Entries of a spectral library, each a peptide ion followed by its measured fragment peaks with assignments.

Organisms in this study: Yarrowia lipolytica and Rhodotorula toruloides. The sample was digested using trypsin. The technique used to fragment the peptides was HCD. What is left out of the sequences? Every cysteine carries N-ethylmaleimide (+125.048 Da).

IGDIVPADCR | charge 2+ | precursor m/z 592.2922
110.071 / 2%
120.080 / 2%
129.102 / 2%
130.086 / 2%
136.075 / 2%
143.117 / 1% a_2
147.112 / 5%
171.112 / 3% b_2
173.128 / 7%
175.119 / 2% y_1
178.328 / 1%
185.165 / 3% int(IV-CO)
187.144 / 5%
201.123 / 5% int(DI-CO)
213.160 / 5% int(IV)
215.139 / 2%
227.102 / 4%
229.118 / 2% int(DI)
258.144 / 2% a_3
260.197 / 3%
283.143 / 1%
286.140 / 32% b_3
328.186 / 2% int(DIV)
340.187 / 5%
343.650 / 3% y_5(2+)
357.214 / 3%
371.229 / 20% a_4
385.209 / 19% int(GDIV)
399.224 / 10% b_4
403.176 / 22% y_2
452.289 / 1%
453.272 / 4%
470.298 / 7% a_5
480.282 / 1% b_5-H2O
484.775 / 20%
498.294 / 8% b_5
518.206 / 1% y_3
583.360 / 1%
589.238 / 2% y_4
594.305 / 1%
629.363 / 4%
659.376 / 1%
660.378 / 2%
669.268 / 2% y_5-NH3
686.293 / 100% y_5
742.446 / 4%
785.361 / 26% y_6
786.881 / 2%
787.372 / 7%
823.468 / 3%
824.472 / 8%
860.404 / 1%
871.485 / 2%
874.462 / 1%
895.542 / 2%
898.445 / 7% y_7
922.538 / 2%
923.535 / 8%
968.540 / 7%
997.431 / 1%
1008.628 / 1%
1013.472 / 8% y_8
1036.622 / 5%
1070.492 / 15% y_9
Chance of being right: 99%

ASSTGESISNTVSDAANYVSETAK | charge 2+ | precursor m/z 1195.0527
113.722 / 6%
121.088 / 7%
147.113 / 12% y_1
148.153 / 10%
148.208 / 16%
148.220 / 31%
148.232 / 20%
178.319 / 45%
218.150 / 10% y_2
319.197 / 25% y_3
533.223 / 12% b_6
535.272 / 67% y_5
620.250 / 14% b_7
634.335 / 27% y_6
679.305 / 14%
715.320 / 19% b_8-H2O
797.406 / 19% y_7
798.398 / 18%
911.441 / 28% y_8
929.385 / 11%
968.901 / 11%
982.480 / 20% y_9
1001.435 / 14%
1053.519 / 34% y_10
1168.538 / 28% y_11
1169.565 / 18%
1186.542 / 14% precursor-NH3(2+)
1255.577 / 73% y_12
1256.578 / 94% y_12 isotope
1354.644 / 36% y_13
1355.641 / 44% y_13 isotope
1455.673 / 27%
1456.696 / 34%
1569.734 / 12% y_15
1570.748 / 26%
1639.771 / 13%
1640.732 / 18%
1656.771 / 42% y_16
1657.769 / 100%
1770.849 / 14%
1857.899 / 17%
Chance of being right: 99%

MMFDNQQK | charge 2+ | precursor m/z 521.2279
110.071 / 2%
120.080 / 6% immonium F
129.066 / 2%
129.102 / 4% y_1-H2O
130.086 / 3% y_1-NH3
136.075 / 4%
142.068 / 8%
147.112 / 5% y_1
166.053 / 2%
173.092 / 2%
175.118 / 1%
178.319 / 2%
187.090 / 44%
190.071 / 7%
206.101 / 1%
235.093 / 46% a_2
240.133 / 1%
243.108 / 1% int(NQ)
246.061 / 2%
251.121 / 2%
257.160 / 2% y_2-H2O
258.144 / 5% y_2-NH3
263.088 / 18% b_2
275.171 / 4% y_2
279.137 / 5%
347.191 / 1%
358.136 / 1% int(DNQ)
377.144 / 1% int(FDN)
385.222 / 1% y_3-H2O
386.203 / 2% y_3-NH3
390.187 / 3% y_6(2+)
394.173 / 1%
403.231 / 2% y_3
440.187 / 6%
455.707 / 3% y_7(2+)
484.214 / 2%
486.194 / 1% int(DNQQ)
492.259 / 1%
497.226 / 3%
500.223 / 2%
503.260 / 1%
505.203 / 4% int(FDNQ)
511.731 / 1%
512.261 / 2%
512.717 / 2% precursor-NH3(2+)
517.273 / 12% y_4
578.731 / 1%
615.268 / 2% y_5-NH3
616.235 / 1%
632.299 / 21% y_5
633.268 / 4%
636.234 / 1%
668.337 / 1%
761.358 / 1% y_6-H2O
762.340 / 6% y_6-NH3
779.367 / 100% y_6
829.331 / 1%
840.427 / 2%
893.375 / 3% y_7-NH3
909.353 / 1%
910.406 / 37% y_7
920.382 / 1%
Chance of being right: 99%

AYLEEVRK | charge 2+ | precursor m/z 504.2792
129.101 / 2% y_1-H2O
130.086 / 1% y_1-NH3
136.075 / 29% immonium Y
147.112 / 3% y_1
148.204 / 1%
148.225 / 4%
175.118 / 2%
178.319 / 2%
207.112 / 77% a_2
207.133 / 1%
215.138 / 3% int(LE-CO)
235.106 / 42% b_2
243.133 / 6% int(LE)
249.158 / 6% int(YL-CO)
274.187 / 2%
277.153 / 3% int(YL)
303.169 / 2%
303.213 / 4% y_2
321.681 / 1% y_5-H2O(2+)
330.686 / 2% y_5(2+)
348.190 / 7% b_3
369.218 / 1%
372.174 / 1% int(LEE)
387.228 / 49% y_6(2+)
402.281 / 12% y_3
415.165 / 1%
433.176 / 2%
459.755 / 2% y_7-H2O(2+)
468.686 / 1%
468.760 / 31% y_7(2+)
477.233 / 2% b_4
487.207 / 1%
495.271 / 3% precursor-H2O(2+)
513.314 / 1% y_4-H2O
514.266 / 2%
531.324 / 27% y_4
532.271 / 4%
627.348 / 2%
642.355 / 4% y_5-H2O
645.355 / 8%
660.366 / 67% y_5
661.361 / 1%
737.428 / 1%
755.437 / 3% y_6-H2O
756.430 / 2%
773.450 / 100% y_6
773.574 / 2%
861.444 / 3% b_7
879.454 / 3%
936.509 / 5% y_7
Chance of being right: 99%

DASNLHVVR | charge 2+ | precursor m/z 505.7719
110.070 / 6% immonium H
120.080 / 11%
129.101 / 9%
130.086 / 4%
147.112 / 8%
159.076 / 46% a_2
175.118 / 24% y_1
178.315 / 6%
187.070 / 35% b_2
202.082 / 9% int(SN)
217.081 / 5%
218.149 / 15%
244.129 / 12%
244.162 / 4%
254.149 / 4%
255.660 / 9% y_4(2+)
256.092 / 5% b_3-H2O
274.103 / 12% b_3
274.186 / 31% y_2
312.202 / 6% y_5(2+)
352.197 / 5%
369.224 / 21% y_6(2+)
370.135 / 15% b_4-H2O
373.255 / 34% y_3
388.146 / 13% b_4
391.198 / 6%
403.735 / 12% y_7-H2O(2+)
404.226 / 8% y_7-NH3(2+)
412.739 / 87% y_7(2+)
413.226 / 9%
427.770 / 14%
439.252 / 5% y_8-H2O(2+)
439.745 / 4% y_8-NH3(2+)
444.242 / 4%
444.738 / 5%
447.758 / 17%
448.258 / 52% y_8(2+)
453.251 / 4%
453.742 / 18%
456.209 / 4%
473.234 / 7% a_5
487.761 / 6%
488.254 / 11%
496.269 / 6%
496.764 / 42% precursor-H2O(2+)
497.258 / 71% precursor-NH3(2+)
501.229 / 16% b_5
510.314 / 100% y_4
520.297 / 6%
571.826 / 6%
610.294 / 5% a_6
618.345 / 24%
619.347 / 33%
623.397 / 38% y_5
638.289 / 17% b_6
680.370 / 4%
721.362 / 4%
737.438 / 31% y_6
792.394 / 5%
807.448 / 7% y_7-NH3
824.472 / 61% y_7
836.426 / 12% b_8
862.467 / 6%
906.473 / 5%
Chance of being right: 99%